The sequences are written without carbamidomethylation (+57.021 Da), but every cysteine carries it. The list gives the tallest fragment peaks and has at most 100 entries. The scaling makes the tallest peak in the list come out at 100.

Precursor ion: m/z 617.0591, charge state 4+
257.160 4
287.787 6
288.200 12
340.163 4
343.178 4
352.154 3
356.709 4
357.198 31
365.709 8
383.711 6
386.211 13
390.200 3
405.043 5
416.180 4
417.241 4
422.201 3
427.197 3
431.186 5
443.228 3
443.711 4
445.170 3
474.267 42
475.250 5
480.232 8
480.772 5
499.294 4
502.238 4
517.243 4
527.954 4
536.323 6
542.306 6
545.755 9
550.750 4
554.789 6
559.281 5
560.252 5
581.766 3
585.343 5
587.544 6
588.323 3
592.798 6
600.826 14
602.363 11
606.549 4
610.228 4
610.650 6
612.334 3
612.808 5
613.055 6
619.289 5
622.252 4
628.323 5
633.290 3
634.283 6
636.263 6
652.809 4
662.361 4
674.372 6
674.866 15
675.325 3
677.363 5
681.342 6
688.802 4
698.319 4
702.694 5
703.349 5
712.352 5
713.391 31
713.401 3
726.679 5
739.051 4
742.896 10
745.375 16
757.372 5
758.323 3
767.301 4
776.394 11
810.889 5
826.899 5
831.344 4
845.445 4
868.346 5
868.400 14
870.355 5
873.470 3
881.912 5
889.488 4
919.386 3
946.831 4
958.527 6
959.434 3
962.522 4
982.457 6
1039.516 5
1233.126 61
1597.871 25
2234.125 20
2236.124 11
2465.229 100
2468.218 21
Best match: TMKDYNDIHFELIDQKGEIR 0.99
PTMs: none
Chemical formula: C108H169N29O35S
Calculated monoisotopic mass: 2464.2057 Da
Backbone bonds with an ion: 11 of 19
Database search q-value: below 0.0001
Observed mass: 2464.207 Da
Residues the ladder does not order: T1-D7, E11-L12, I19-R20
Peak annotations: y2+ at 288.20, b3-H2O+ at 343.18, y6-H2O++ at 356.71, y6-NH3++ at 357.20, y6++ at 365.71, int(FEL) at 390.20, y3+ at 417.24, y4+ at 474.27, b9-H2O++ at 550.75, y5-NH3+ at 585.34, y10++ at 600.83, y5+ at 602.36, parent-NH3++++ at 612.81, parent-NH3++++ 13C at 613.06, b5-NH3+ at 622.25, b10++ at 633.29, y11++ at 674.37, b11-H2O++ at 688.80, y6-NH3+ at 713.39, b18+++ at 726.68, y12++ at 742.90, b13++ at 810.89, y7+ at 845.45, b7+ at 868.35, b14++ at 868.40, y8+ at 958.53, y13+ at 1597.87

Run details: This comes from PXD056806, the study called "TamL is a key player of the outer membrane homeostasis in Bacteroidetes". The sample analysed here came from Flavobacterium johnsoniae. Experimental condition: medium: CYE medium. The protease here was trypsin. Data were collected on timsTOF Pro.